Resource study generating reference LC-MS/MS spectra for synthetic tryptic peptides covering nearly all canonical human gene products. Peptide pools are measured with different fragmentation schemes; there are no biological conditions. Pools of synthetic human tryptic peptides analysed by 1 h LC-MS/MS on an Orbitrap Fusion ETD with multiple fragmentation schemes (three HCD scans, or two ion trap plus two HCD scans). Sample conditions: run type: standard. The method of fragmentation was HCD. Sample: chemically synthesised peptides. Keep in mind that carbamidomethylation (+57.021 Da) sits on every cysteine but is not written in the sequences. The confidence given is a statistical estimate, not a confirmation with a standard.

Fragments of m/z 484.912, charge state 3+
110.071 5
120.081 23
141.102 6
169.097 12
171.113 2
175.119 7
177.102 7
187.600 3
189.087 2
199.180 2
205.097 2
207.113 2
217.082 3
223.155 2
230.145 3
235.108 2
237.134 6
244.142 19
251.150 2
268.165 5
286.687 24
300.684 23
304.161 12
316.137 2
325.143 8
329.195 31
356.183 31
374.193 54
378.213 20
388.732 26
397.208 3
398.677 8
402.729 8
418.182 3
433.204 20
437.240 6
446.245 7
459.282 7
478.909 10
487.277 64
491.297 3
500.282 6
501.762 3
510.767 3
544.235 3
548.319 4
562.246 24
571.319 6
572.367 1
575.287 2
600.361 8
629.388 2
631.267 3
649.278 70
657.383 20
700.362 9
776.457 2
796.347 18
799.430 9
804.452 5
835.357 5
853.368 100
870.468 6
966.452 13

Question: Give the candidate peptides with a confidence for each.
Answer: HVHILGFSEEER (prob. 99%)

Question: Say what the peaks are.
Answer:
853.37: y7+
649.28: y5+
487.28: b4+
374.19: b3+
329.20: b6++
356.18: b3-H2O+
562.25: y4+
300.68: b5++
120.08: Imm-F
657.38: b6+
433.20: y3+
244.14: b4++
796.35: y6+
966.45: y8+
304.16: y2+
478.91: parent-H2O+++
398.68: y6++
402.73: b7++
600.36: b5+
325.14: y5++
446.25: b8++
459.28: a4+
175.12: y1+
177.10: internal GF-CO
237.13: b2+
437.24: b8-H2O++
835.36: y7-H2O+
804.45: b7+
110.07: Imm-H
631.27: y5-H2O+
418.18: y7-H2O++
217.08: internal SE
544.24: y4-H2O+
510.77: b9++
501.76: b9-H2O++
187.60: b3++
575.29: b10++
251.15: internal HI
316.14: y5-H2O++
189.09: internal SE-CO
171.11: internal LG
205.10: internal GF
235.11: internal FS
776.46: a7+
223.16: internal HI-CO
207.11: internal FS-CO
629.39: a6+
572.37: a5+

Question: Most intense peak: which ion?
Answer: Assignment for m/z 853.368: y7+, i.e. the last 7 residues (GFSEEER), charge 1+.

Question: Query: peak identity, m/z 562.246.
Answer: That's y4+ at m/z 562.246, in other words the last 4 residues (EEER), charge 1+.

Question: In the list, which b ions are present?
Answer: b2, b3, b4, b5, b6, b7, b8, b9 and b10.

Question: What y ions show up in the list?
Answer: y1, y2, y3, y4, y5, y6, y7 and y8.